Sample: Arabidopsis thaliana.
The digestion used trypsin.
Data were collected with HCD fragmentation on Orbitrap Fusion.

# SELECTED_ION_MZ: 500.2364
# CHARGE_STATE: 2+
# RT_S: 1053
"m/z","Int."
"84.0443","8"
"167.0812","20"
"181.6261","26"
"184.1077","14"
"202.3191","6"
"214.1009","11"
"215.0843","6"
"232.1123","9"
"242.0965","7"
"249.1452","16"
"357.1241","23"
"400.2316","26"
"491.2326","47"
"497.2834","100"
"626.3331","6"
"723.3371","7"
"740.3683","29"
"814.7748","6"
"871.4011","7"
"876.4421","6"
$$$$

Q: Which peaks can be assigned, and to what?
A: imm(E-H2O) (84.0443) | a2 (232.1123) | b2-H2O (242.0965) | y5^2 (249.1452) | b3-NH3 (357.1241) | y4 (400.2316) | p-H2O^2 (491.2326) | y5 (497.2834) | y6 (626.3331) | y7-NH3 (723.3371) | y7 (740.3683) | y8 (871.4011)

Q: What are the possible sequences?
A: QMNEPPGAR, confident

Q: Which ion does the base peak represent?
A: m/z 497.2834 is y5: the last 5 residues (PPGAR), charge 1+.

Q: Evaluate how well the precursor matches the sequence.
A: The m/z calculates to 500.2375, so the error is -2.1 ppm.

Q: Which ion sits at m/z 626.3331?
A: The peak at m/z 626.3331 is y6: the last 6 residues (EPPGAR), charge 1+.

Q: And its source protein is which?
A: ATP synthase subunit beta-1, mitochondrial (At5g08670, P83483), residues 298 to 306; number of other genes with the same peptide: 5.